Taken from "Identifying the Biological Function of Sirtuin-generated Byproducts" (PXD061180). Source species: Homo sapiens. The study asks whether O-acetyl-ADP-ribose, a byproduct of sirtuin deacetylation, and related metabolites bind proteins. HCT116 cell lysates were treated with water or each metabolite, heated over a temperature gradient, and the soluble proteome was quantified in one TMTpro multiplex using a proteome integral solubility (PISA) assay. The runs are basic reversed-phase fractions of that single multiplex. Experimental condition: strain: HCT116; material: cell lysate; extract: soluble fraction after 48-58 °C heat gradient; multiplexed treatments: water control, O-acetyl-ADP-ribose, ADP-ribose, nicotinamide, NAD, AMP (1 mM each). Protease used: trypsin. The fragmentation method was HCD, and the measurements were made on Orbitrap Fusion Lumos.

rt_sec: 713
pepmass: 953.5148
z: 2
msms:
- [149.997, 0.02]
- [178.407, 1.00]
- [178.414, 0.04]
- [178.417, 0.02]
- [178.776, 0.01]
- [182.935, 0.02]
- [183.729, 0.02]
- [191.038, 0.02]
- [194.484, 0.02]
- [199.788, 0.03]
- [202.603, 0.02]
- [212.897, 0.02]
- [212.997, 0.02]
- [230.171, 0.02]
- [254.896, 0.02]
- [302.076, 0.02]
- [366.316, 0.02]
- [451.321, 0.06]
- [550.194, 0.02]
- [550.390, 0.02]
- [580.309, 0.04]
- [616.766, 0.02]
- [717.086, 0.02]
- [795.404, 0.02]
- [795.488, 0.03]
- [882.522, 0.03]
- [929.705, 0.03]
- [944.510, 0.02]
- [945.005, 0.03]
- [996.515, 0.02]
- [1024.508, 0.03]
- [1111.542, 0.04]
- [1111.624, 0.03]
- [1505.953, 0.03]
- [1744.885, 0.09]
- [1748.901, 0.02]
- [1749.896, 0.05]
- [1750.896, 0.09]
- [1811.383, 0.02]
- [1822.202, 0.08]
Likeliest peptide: (tmtpro)-GSMSQTQSGSTVK(tmtpro)
Match confidence: 99%
Close rivals: none close
Calculated mass: 1905.0123 Da; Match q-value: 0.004; From protein: Protease 1 (P15636); Peptide ends: one end was not made by the enzyme
Identified fragments: 451.321 y1; 550.390 y2; 580.309 b3; 795.404 b5; 795.488 y5; 882.522 y6; 944.510 precursor-H2O^2; 945.005 precursor-NH3^2; 996.515 a7; 1024.508 b7; 1111.542 b8; 1111.624 y8